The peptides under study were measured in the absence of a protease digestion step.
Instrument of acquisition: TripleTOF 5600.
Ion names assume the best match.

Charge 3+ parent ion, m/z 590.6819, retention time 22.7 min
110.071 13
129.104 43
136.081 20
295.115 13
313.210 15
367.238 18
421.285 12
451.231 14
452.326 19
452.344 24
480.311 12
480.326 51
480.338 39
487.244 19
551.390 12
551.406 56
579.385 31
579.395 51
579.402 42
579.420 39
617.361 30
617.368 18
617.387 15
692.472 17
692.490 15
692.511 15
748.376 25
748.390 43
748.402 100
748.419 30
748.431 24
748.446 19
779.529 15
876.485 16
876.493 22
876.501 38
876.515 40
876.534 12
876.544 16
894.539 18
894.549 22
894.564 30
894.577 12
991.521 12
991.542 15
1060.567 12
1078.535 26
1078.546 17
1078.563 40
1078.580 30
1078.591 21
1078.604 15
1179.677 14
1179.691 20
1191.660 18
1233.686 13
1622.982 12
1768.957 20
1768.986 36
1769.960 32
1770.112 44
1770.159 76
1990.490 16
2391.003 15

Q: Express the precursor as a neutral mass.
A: It comes to 1769.024 Da, via (m/z − 1.00728) × 3.

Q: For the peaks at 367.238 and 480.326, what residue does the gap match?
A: Here the gap is 113.088, a match for leucine or isoleucine (L/I) with its residue mass of 113.084.

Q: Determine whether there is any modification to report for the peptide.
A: Modifications to report: none.

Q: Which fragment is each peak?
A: 617.361 (y_5), 748.402 (y_6), 876.501 (y_7), 991.521 (y_8), 1078.563 (y_9), 1191.660 (y_10), 367.238 (b_3), 480.326 (b_4), 579.395 (b_5), 692.490 (b_6), 779.529 (b_7), 894.539 (b_8), 1622.982 (b_14), 487.244 (y_4-NH3), 1060.567 (y_9-H2O), 876.534 (b_8-H2O), 551.406 (a_5)

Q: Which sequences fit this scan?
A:
1. RPIIVISDKMLRSLE | 99%

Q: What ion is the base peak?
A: The identity of the m/z 748.402 peak is y_6: the last 6 residues (MLRSLE), charge 1+.

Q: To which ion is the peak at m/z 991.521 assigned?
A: m/z 991.521 is due to y_8, that is, the last 8 residues (DKMLRSLE), charge 1+.